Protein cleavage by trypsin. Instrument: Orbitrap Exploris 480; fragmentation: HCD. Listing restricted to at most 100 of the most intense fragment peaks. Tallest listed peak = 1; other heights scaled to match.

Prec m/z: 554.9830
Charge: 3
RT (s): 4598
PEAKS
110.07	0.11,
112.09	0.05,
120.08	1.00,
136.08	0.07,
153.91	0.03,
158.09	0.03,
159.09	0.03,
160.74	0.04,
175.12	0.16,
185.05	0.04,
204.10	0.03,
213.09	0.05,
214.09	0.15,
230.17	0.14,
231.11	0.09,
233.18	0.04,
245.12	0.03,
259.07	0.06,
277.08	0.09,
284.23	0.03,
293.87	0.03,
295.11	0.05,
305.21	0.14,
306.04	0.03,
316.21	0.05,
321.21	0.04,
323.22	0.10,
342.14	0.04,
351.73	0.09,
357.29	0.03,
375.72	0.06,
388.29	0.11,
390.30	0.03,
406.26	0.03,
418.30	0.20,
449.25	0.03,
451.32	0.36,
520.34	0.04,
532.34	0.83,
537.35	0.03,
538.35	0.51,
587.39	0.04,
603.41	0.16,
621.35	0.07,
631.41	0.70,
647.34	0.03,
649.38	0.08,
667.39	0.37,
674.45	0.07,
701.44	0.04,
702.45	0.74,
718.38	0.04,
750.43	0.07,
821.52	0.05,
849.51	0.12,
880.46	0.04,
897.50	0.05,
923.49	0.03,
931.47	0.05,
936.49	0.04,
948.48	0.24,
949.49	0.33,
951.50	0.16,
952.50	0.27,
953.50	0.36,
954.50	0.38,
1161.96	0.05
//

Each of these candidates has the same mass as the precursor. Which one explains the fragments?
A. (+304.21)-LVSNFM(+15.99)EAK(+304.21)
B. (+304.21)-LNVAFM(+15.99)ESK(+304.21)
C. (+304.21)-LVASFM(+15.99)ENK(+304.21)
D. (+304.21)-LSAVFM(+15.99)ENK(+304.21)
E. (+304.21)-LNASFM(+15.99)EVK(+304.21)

B fits best. The counts of b and y ions that match are 2 for A, 8 for B, 2 for C, 2 for D and 3 for E.

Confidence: firm
Fragment ions: 120.08 immonium F | 532.34 b2 | 702.45 b4 | 631.41 b3 | 538.35 y2 | 667.39 y3 | 451.32 y1 | 418.30 b1 | 603.41 a3 | 305.21 whole tag | 849.51 b5 | 277.08 int M(+15.99)E | 649.38 y3-H2O | 674.45 a4 | 750.43 y4-CH4SO | 259.07 int M(+15.99)E-H2O | 295.11 int FM(+15.99) | 821.52 a5 | 897.50 y5-CH4SO | 520.34 y2-H2O | 390.30 a1